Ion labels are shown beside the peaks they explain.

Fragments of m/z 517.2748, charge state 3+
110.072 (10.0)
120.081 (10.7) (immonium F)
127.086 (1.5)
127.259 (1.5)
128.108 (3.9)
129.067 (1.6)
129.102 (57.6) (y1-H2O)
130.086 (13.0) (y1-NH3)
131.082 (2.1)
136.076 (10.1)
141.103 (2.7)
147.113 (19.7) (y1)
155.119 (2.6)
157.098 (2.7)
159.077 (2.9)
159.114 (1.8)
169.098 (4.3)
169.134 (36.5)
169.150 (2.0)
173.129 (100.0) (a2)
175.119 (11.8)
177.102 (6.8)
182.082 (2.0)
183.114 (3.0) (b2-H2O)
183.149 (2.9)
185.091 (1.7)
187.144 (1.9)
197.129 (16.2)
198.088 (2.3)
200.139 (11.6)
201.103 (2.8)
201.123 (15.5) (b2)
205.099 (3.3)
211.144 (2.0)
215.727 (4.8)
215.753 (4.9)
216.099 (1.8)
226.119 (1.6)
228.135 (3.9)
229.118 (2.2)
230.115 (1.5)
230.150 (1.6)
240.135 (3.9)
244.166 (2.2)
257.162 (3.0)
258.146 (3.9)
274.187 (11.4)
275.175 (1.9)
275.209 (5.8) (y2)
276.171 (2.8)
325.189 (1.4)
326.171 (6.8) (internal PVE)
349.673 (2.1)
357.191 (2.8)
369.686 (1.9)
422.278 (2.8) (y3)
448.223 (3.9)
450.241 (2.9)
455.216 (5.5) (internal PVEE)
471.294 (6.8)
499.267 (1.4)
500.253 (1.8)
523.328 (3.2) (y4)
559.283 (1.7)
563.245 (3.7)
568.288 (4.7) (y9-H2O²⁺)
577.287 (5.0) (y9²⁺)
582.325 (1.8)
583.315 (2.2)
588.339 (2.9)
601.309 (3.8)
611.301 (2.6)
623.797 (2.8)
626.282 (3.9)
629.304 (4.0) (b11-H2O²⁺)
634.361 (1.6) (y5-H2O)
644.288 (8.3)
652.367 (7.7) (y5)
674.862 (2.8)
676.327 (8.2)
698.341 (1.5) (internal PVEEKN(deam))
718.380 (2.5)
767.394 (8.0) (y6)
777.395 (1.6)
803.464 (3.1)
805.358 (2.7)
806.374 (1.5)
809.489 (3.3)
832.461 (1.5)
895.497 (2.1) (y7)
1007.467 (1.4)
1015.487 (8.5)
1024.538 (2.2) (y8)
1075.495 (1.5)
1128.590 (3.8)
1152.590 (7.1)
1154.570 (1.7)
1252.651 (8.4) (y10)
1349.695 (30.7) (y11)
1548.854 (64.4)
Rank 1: SLPVEEKN(deam)ETFKK (confidence 0.99)
Mods: deamidation on N8; Monoisotopic mass: 1548.8035 Da; Mass error: -0.6 ppm; Matched intensity: 46%; Bonds covered: 11 of 12; Protein's organism: Mus musculus

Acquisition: The sample is from Mus musculus. Sample conditions: material: testis; genotype: wild type; time: adult; extract: immunoprecipitate. Proteolysis was carried out with trypsin. Note that the instrument was Q Exactive. Note that fragments of known charge are reported as if singly charged.